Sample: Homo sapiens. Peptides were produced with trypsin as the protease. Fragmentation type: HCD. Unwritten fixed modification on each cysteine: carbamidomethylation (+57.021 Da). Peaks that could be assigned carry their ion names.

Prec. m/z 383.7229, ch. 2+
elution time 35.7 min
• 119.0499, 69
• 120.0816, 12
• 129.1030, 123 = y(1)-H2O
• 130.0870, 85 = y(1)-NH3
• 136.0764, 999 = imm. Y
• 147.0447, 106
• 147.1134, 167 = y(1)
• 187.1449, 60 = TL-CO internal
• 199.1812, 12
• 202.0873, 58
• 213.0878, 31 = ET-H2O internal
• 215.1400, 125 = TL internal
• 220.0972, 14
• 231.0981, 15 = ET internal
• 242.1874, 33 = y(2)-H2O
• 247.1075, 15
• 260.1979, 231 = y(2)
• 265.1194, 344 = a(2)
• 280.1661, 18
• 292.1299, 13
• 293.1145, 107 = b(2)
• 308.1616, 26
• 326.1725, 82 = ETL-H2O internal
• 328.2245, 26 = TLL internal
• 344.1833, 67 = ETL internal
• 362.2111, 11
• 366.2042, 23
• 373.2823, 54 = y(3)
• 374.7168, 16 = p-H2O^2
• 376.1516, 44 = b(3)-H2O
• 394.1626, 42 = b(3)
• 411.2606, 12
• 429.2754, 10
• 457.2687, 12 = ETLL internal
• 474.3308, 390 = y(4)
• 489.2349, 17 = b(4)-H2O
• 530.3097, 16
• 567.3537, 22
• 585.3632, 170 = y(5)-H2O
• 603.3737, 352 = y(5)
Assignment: YETLLK
Assignment confidence: toss-up, 50%
Alternative assignments: YETILK [toss-up, 50%]
Measured neutral mass: 765.431 Da